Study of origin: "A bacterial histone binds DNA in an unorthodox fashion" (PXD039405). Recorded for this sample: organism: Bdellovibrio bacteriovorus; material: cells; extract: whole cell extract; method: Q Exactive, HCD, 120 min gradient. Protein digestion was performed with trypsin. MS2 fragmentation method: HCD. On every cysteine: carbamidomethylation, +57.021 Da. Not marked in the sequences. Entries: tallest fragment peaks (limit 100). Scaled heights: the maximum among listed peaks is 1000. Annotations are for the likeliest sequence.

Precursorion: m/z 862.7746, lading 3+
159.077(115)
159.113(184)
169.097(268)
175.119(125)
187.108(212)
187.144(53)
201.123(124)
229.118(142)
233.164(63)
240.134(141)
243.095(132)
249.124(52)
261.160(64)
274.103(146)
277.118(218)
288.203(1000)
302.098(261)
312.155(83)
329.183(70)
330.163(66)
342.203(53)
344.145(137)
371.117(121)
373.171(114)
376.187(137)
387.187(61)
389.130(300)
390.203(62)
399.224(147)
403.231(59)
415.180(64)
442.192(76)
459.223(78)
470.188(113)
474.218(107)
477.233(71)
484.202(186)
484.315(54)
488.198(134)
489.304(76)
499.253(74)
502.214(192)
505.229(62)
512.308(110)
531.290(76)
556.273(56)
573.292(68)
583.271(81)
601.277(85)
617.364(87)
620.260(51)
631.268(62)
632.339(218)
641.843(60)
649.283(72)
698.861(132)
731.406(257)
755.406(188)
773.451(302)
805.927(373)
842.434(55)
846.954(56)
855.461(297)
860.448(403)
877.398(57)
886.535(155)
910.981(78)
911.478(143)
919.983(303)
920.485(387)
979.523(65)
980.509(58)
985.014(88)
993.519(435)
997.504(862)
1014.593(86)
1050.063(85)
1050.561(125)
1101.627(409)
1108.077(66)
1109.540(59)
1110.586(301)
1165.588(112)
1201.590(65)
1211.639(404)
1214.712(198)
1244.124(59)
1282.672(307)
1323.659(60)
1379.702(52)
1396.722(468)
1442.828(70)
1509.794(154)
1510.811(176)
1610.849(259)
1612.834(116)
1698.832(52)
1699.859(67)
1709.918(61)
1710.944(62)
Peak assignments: 159.08 internal-SA; 159.11 a2; 169.10 b2-18; 175.12 y1; 187.11 b2; 201.12 internal-VT; 229.12 internal-DL; 233.16 internal-LF-28; 240.13 b3-18; 249.12 internal-FE-28; 261.16 internal-LF; 274.10 internal-SAD; 277.12 internal-FE; 288.20 y2; 302.10 internal-ADD; 329.18 internal-TLN; 344.15 internal-DDL; 373.17 b4; 376.19 internal-DLF; 389.13 internal-SADD; 390.20 internal-LFE; 403.23 y3; 415.18 internal-ADDL; 470.19 b5-18; 477.23 internal-FEVT; 488.20 b5; 499.25 y8(2+); 505.23 internal-DLFE; 531.29 y4; 583.27 b6-18; 601.28 b6; 632.34 y5; 641.84 y11(2+); 698.86 y12(2+); 731.41 y6; 755.41 y13(2+); 805.93 y14(2+); 842.43 y7-18; 846.95 y15-17(2+); 855.46 y15(2+); 860.45 y7; 877.40 b8; 910.98 y16-18(2+); 911.48 y16-17(2+); 919.98 y16(2+); 920.49 y16(2+) isotope; 985.01 y17-17(2+); 993.52 y17(2+); 997.50 y8; 1050.06 y18(2+); 1050.56 y18(2+) isotope; 1110.59 y9; 1211.64 y10; 1244.12 y22(2+); 1282.67 y11; 1379.70 y12-17; 1396.72 y12; 1509.79 y13; 1610.85 y14; 1709.92 y15
Proposed peptides:
- VSADDLFEVTLNATIHEVTQDLR: 0.99
Modified residues: none | Theoretical neutral mass: 2585.2973 Da | Share of listed intensity explained: 73% | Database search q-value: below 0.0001 | Observed mass: 2585.302 Da